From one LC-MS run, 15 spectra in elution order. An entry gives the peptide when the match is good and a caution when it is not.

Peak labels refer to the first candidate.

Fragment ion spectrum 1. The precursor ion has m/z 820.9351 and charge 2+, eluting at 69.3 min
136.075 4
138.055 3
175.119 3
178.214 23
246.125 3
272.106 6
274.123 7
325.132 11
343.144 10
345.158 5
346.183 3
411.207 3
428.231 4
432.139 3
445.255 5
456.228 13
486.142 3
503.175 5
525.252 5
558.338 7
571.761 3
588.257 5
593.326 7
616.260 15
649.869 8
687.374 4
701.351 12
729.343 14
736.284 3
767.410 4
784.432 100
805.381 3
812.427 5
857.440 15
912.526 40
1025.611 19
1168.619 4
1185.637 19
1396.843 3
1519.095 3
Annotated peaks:
175.119: y1 +R
346.183: y3 +NG
445.255: y4 +V
558.338: y5 +L
687.374: y6 +E
784.432: y7 +P
912.526: y8 +K
1025.611: y9 +L
1185.637: y10 +C(+57.02)
593.326: y10^2
649.869: y11^2 +L
272.106: b2 +C(+39.99)K
343.144: b3 +A
456.228: b4 +L
616.260: b5 +C(+57.02)
729.343: b6 +L
857.440: b7 +K
428.231: y4-17
767.410: y7-17
1168.619: y10-17
325.132: b3-18
701.351: a6
812.427: precursor-17^2
246.125: int(LC(+57.02)-28)
274.123: int(LC(+57.02))
345.158: int(ALC(+57.02))
Best match: C(+39.99)KALC(+57.02)LKPELVNGR
Match confidence: 0.35
Other contenders: C(+39.99)KALC(+57.02)LKPEIVNGR, probability 0.35
The I/L forms fit the peaks equally well.

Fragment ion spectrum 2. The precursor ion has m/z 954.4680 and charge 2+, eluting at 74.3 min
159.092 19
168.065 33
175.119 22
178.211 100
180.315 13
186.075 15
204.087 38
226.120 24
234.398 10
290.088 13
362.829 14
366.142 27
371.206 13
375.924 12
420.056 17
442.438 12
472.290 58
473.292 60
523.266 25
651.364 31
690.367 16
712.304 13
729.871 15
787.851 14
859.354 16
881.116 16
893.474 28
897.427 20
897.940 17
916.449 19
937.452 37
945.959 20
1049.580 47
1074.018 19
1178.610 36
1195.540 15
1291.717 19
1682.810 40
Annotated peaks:
175.119: y1 +R
523.266: y5
651.364: y6 +K
893.474: y8 +EI
1049.580: y10 +GV
1178.610: y11 +E
1291.717: y12 +L
1682.810: y16
226.120: b2 +PQ
859.354: b8
897.427: y17-17^2
712.304: b7-18
945.959: precursor-17^2
Best match: PQGSC(+57.02)SLEGVEIKGGSFR
Match confidence: 0.90
Other contenders: none found
Modified residues: carbamidomethylation on C5 | Elemental formula: C80H130N24O28S | Calculated mass: 1906.9207 Da | Precursor mass error: +0.4 ppm | Bond coverage: 8 of 17 | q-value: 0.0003 | Specificity: one end was not made by the enzyme

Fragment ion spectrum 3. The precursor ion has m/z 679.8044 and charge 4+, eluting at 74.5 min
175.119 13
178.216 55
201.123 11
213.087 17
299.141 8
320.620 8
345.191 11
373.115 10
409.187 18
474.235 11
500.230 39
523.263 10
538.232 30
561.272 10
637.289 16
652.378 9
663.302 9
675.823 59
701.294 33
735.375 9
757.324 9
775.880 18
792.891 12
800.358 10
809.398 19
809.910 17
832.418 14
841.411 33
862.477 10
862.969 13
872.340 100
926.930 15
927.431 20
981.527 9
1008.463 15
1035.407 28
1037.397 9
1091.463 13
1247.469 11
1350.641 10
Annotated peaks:
175.119: y1 +R
409.187: y3 +SM(+15.99)
538.232: y4 +E
701.294: y5 +Y
735.375: y12^2
792.891: y13^2 +D
841.411: y14^2 +P
561.272: y14^3
500.230: b4
299.141: b5^2 +P
757.324: b6 +C(+57.02)
872.340: b7 +D
1035.407: b8 +Y
1247.469: b10 +PD
926.930: b16^2
1008.463: b17^2 +Y
345.191: y3-64
474.235: y4-64
800.358: y6-64
201.123: int(SL)
213.087: int(PD)
927.431: b16^2 isotope
Best match: C(+39.99)SLRPC(+57.02)DYPDIKHGGLYYESM(+15.99)R
Match confidence: 0.70
Other contenders: none found

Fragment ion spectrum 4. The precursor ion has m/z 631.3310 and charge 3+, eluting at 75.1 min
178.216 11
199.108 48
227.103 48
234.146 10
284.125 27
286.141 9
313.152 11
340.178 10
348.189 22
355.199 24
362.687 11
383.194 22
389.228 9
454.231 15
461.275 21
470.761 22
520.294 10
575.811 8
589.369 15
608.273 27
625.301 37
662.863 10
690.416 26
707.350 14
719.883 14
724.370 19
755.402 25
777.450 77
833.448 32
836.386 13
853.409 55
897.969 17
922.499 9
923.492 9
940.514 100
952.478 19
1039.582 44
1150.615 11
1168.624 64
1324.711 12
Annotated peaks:
234.146: y2 +SK
348.189: y3 +N
461.275: y4 +I
589.369: y5 +K
690.416: y6 +T
777.450: y7 +S
389.228: y7^2
940.514: y8 +Y
470.761: y8^2
1039.582: y9 +V
520.294: y9^2
1168.624: y10 +E
1324.711: y12 +GV
662.863: y12^2
719.883: y13^2 +N
755.402: y14^2 +A
833.448: y16^2 +GV
897.969: y17^2 +E
227.103: b2 +PE
284.125: b3 +G
383.194: b4 +V
454.231: b5 +A
625.301: b7 +NG
724.370: b8 +V
853.409: b9 +E
952.478: b10 +V
922.499: y8-18
923.492: y8-17
1150.615: y10-18
575.811: y10-18^2
608.273: b7-17
836.386: b9-17
199.108: a2
355.199: a4
286.141: int(EGV)
Best match: PEGVANGVEVYSTKINSK
Match confidence: 0.99
Other contenders: none found
Modified residues: none | Elemental formula: C82H134N22O29 | Calculated mass: 1890.9687 Da | Precursor mass error: +1.3 ppm | Bond coverage: 16 of 17 | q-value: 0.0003 | Specificity: one end was not made by the enzyme

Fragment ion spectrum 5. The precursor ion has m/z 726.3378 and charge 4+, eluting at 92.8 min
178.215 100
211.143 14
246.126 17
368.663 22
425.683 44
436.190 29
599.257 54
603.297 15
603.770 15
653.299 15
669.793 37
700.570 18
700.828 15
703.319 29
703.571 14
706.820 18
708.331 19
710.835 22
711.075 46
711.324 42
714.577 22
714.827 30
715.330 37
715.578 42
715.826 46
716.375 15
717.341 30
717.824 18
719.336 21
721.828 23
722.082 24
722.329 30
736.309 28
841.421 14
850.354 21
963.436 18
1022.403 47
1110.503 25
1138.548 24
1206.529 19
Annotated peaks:
436.190: y3 +TC(+57.02)R
599.257: y4 +Y
736.309: y5 +H
368.663: y5^2
850.354: y7 +GG
425.683: y7^2
1022.403: y9 +GD
1206.529: y11 +AL
603.770: y11^2
653.299: y12^2 +V
706.820: b12^2
721.828: precursor-18^4
722.082: precursor-17^4
722.329: precursor-17^4 isotope
Best match: SSTSPDRIFFHLNAVALGDGGHYTC(+57.02)R with an aluminium ion in place of three protons (+23.958 Da); the site is not settled
Match confidence: 0.40
Other contenders: none found

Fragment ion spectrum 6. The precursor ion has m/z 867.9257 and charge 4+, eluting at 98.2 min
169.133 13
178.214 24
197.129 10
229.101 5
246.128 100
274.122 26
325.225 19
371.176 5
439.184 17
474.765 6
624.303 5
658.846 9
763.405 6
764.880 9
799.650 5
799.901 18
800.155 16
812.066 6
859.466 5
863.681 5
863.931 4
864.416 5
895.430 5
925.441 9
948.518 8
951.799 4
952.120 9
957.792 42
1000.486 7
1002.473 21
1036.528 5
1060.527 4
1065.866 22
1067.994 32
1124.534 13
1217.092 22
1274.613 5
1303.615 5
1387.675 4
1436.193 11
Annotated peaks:
658.846: y10^2
764.880: y12^2 +PD
1002.473: y17^2
1067.994: y18^2 +M
1124.534: y19^2 +I
1217.092: y21^2 +GK
1274.613: y22^2 +N(+0.98)
1387.675: y24^2 +PE
925.441: y24^3
1436.193: y25^2 +P
957.792: y25^3
1000.486: y26^3 +K
1065.866: y28^3 +PV
799.650: y28^4
274.122: b2 +C(+57.02)L
371.176: b3 +P
1036.528: b9
246.128: a2
863.681: precursor-17^4
169.133: int(PV-28)
197.129: int(PV)
325.225: int(PVK)
439.184: int(PPEN(+0.98))
624.303: int(PPEN(+0.98)GK)
799.901: y28^4 isotope
800.155: y28^4 2nd isotope
863.931: precursor-17^4 isotope
Best match: C(+57.02)LPVKPPEN(+0.98)GKIMSGAMEPDREYYFGQVVR
Match confidence: 0.90
Other contenders: none found
Modified residues: carbamidomethylation on C1 and deamidation on N9 | Elemental formula: C153H238N40O46S3 | Calculated mass: 3467.6676 Da | Precursor mass error: +1.8 ppm | Bond coverage: 12 of 29 | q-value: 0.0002

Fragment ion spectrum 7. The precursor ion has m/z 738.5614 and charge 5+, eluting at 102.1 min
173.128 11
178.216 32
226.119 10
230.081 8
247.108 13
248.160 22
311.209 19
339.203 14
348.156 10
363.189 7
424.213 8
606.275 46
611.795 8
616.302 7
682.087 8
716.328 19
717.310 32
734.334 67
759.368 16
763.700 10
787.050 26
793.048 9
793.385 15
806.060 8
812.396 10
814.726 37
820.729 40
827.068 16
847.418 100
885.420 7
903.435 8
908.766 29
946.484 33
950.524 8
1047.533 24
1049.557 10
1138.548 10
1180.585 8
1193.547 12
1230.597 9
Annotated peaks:
248.160: y2 +TK
363.189: y3 +D
606.275: y5 +NE
734.334: y6 +Q
847.418: y7 +L
424.213: y7^2
946.484: y8 +V
1047.533: y9 +T
226.119: b3 +APG
339.203: b4 +I
1138.548: b20^2
759.368: b20^3
793.048: b21^3 +T
716.328: y6-18
717.310: y6-17
1230.597: b22-18^2
311.209: a4
793.385: b21^3 isotope
Best match: APGIWLLHC(+57.02)HVTDHIHAGMETTYTVLQNEDTK isolated at M+1
Match confidence: 0.90
Other contenders: none found
Modified residues: carbamidomethylation on C9 | Elemental formula: C162H247N45O50S2 | Calculated mass: 3686.7610 Da | Bond coverage: 11 of 31 | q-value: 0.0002

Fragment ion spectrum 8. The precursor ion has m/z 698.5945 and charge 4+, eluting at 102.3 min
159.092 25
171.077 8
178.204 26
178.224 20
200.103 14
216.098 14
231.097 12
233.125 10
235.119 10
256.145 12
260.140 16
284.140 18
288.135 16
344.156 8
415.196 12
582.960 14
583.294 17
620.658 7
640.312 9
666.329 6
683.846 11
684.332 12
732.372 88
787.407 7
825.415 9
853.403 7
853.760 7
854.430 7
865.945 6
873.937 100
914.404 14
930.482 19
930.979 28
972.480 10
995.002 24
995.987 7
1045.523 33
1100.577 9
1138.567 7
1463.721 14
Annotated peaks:
972.480: y9
1100.577: y10 +K
683.846: y12^2 +HE
1463.721: y13 +P
732.372: y13^2
825.415: y14^2 +W
873.937: y15^2 +P
582.960: y15^3
930.482: y16^2 +L
620.658: y16^3
995.002: y17^2 +E
1045.523: y18^2 +T
1138.567: y19^2 +W
216.098: b3 +SGA
344.156: b4 +Q
415.196: b5 +A
640.312: b17^3
914.404: b9-18
200.103: int(AQ)
231.097: int(TE)
235.119: int(PH)
256.145: int(PW-28)
260.140: int(TW-28)
284.140: int(PW)
288.135: int(TW)
159.092: immonium W
583.294: y15^3 isotope
930.979: y16^2 isotope
Best match: SGAQATWTELPWPHEKVD(-18.01)GALC(+57.02)VEK
Match confidence: 0.65
Other contenders: SGAQATWTELPWPHEKVDGALC(+57.02)VE(-18.01)K, probability 0.20
These differ only in where the modification sits.

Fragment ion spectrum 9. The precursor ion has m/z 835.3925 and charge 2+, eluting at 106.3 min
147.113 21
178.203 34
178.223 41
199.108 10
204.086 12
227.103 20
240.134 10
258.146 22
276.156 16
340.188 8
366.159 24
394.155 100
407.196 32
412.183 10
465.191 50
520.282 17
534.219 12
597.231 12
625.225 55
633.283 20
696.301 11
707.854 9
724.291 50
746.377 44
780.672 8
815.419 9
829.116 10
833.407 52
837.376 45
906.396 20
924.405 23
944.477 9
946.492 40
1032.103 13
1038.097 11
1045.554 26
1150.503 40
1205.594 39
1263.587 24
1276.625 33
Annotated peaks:
147.113: y1 +K
276.156: y2 +E
407.196: y3 +M
520.282: y4 +I
746.377: y6 +PE
833.407: y7 +S
946.492: y8 +I
1045.554: y9 +V
1205.594: y10 +C(+57.02)
1276.625: y11 +A
394.155: b3 +C(+39.99)LH
465.191: b4 +A
625.225: b5 +C(+57.02)
724.291: b6 +V
837.376: b7 +I
924.405: b8 +S
1150.503: b10 +PE
1263.587: b11 +I
258.146: y2-18
906.396: b8-18
366.159: a3
597.231: a5
696.301: a6
199.108: int(PE-28)
227.103: int(PE)
340.188: int(PEI)
Best match: C(+39.99)LHAC(+57.02)VISPEIMEK
Match confidence: 0.70
Other contenders: none found

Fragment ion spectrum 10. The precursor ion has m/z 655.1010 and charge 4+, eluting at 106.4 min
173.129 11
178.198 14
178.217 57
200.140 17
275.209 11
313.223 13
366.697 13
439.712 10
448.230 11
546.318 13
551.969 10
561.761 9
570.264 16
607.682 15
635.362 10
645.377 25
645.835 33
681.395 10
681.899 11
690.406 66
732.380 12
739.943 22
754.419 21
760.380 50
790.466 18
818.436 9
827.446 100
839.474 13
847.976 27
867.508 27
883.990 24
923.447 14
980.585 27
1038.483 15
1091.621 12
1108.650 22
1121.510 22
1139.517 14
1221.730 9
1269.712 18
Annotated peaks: no assignments
Best match: none found

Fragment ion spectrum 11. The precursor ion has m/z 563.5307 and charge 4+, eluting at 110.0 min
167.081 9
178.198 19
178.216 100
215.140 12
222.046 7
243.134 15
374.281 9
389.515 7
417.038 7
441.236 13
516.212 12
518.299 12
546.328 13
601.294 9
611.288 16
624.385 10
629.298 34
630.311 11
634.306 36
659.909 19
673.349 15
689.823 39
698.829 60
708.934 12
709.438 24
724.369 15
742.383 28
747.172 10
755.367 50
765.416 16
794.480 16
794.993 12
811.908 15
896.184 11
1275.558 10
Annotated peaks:
374.281: y3 +KVK
546.328: y5 +GD
634.306: y10^2
698.829: y11^2 +E
755.367: y12^2 +I
811.908: y13^2 +L
516.212: b5
629.298: b6 +L
742.383: b7 +L
689.823: y11-18^2
611.288: b6-18
724.369: b7-18
215.140: int(EL-28)
243.134: int(EL)
441.236: int(PTEL)
Best match: MGPTELLIEMEDW(+31.99)KGDKVK
Match confidence: 0.30
Other contenders: MGPTELLIEM(+31.99)EDWKGDKVK, probability 0.05
These differ only in where the modification sits.

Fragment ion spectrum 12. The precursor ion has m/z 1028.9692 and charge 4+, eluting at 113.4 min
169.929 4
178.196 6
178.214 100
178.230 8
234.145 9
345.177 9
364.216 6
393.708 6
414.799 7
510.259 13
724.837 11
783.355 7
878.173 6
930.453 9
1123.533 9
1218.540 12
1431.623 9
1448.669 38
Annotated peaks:
234.145: y2 +SK
510.259: y4 +FE
783.355: y6 +C(+57.02)L
930.453: y7 +F
1218.540: y10 +SSN
345.177: y3-18
Best match: KDKADC(+57.02)VQTLLLDQQHM(+15.99)FGSSVTDC(+57.02)SSNFC(+57.02)LFESK isolated at M+1
Match confidence: 0.55
Other contenders: none found

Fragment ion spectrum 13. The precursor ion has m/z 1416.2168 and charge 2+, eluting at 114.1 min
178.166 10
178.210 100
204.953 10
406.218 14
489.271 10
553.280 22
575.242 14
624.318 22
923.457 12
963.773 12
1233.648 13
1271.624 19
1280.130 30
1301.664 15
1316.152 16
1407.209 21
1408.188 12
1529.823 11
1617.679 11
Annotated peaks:
406.218: y3 +QMK
553.280: y4 +F
624.318: y5 +A
923.457: y8 +EGL
1301.664: y11 +HQL
1280.130: y22^2
1271.624: y22-17^2
1407.209: precursor-17^2
575.242: int(PYAQD)
Best match: SLAPYAQDAQEKLNHQLEGLAFQMK isolated at M+1
Match confidence: 0.90
Other contenders: none found
Modified residues: none | Elemental formula: C125H196N34O39S | Calculated mass: 2829.4120 Da | Bond coverage: 6 of 24 | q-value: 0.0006

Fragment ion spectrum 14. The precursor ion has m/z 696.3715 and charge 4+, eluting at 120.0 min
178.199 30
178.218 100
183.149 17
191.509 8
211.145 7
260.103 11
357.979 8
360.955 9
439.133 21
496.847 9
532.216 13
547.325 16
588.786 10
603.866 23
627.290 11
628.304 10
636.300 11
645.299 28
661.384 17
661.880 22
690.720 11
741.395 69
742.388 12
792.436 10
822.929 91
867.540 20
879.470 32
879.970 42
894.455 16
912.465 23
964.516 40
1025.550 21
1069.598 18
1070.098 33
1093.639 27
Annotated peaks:
867.540: y7
1093.639: y9 +PE
547.325: y9^2
603.866: y10^2 +L
661.384: y11^2 +D
741.395: y12^2 +C(+57.02)
822.929: y13^2 +Y
879.470: y14^2 +L
964.516: y16^2 +GL
1069.598: y18^2 +PI
532.216: b5
645.299: b6 +I
912.465: b9 +PIG
1025.550: b10 +L
627.290: b6-18
894.455: b9-18
183.149: int(IP-28)
211.145: int(IP)
260.103: int(GW(+15.99))
439.133: int(YC(+57.02)D)
661.880: y11^2 isotope
879.970: y14^2 isotope
1070.098: y18^2 isotope
Best match: SAGW(+15.99)NIPIGLLYC(+57.02)DLPEPRKPLEK
Match confidence: 0.35
Other contenders: none found

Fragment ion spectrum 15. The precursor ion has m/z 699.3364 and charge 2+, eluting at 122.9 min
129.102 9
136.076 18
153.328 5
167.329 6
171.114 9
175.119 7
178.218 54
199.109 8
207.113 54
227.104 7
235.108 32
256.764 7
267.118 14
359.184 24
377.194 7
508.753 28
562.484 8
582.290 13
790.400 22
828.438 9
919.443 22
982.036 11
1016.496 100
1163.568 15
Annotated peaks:
175.119: y1 +R
377.194: y2 +W(+15.99)
790.400: y5 +NWL
919.443: y6 +E
1016.496: y7 +P
508.753: y7^2
1163.568: y8 +F
582.290: y8^2
235.108: b2 +SF
359.184: y2-18
207.113: a2
199.109: int(PE-28)
227.104: int(PE)
Best match: SFFPENWLW(+15.99)R
Match confidence: 0.70
Other contenders: none found

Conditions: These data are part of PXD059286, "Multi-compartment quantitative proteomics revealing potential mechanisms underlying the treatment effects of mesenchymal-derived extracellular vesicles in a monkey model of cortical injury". The sample analysed here came from Macaca mulatta. Conditions of this sample: material: depleted plasma; health: cortical injury of primary motor cortex; time: 14 days after injury (before second infusion). Digested with trypsin. The measurements used Orbitrap Fusion Lumos as the mass spectrometer and HCD for fragmentation.